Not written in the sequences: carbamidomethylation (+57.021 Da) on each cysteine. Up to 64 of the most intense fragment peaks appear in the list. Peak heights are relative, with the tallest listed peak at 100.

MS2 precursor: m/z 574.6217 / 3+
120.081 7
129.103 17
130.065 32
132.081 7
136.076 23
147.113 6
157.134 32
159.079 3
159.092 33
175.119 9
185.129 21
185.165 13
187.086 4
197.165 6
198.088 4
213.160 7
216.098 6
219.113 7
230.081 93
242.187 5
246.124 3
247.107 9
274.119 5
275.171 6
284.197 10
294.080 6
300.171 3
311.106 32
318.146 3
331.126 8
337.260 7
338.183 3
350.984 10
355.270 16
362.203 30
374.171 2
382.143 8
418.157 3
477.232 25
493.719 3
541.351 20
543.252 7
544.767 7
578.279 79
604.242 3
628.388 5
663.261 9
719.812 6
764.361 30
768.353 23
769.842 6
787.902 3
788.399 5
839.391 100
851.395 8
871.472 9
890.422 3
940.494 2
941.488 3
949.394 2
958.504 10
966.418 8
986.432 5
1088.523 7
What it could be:
  KLLWSQDSWTDSGAK | almost certain
Monoisotopic mass: 1720.8420 Da; Intensity explained: 39%; Cleavages seen: 12 of 14; Protein: Methyltransferase-like protein 22 (METTL22, Q9BUU2)
Peak labels: 129.103 -> y1-H2O+, 147.113 -> y1+, 159.092 -> imm W, 198.088 -> int SGA-H2O, 216.098 -> int SGA, 242.187 -> b2+, 275.171 -> y3+, 331.126 -> int SQD, 337.260 -> b3-H2O+, 355.270 -> b3+, 362.203 -> y4+, 374.171 -> y7-NH3++, 418.157 -> int SQDS, 477.232 -> y5+, 541.351 -> b4+, 578.279 -> y6+, 628.388 -> b5+, 764.361 -> y7+, 851.395 -> y8+, 871.472 -> b7+, 940.494 -> b8-H2O+, 941.488 -> b8-NH3+, 949.394 -> y9-NH3+, 958.504 -> b8+, 966.418 -> y9+

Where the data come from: Organism(s): Homo sapiens. Frag. method: HCD.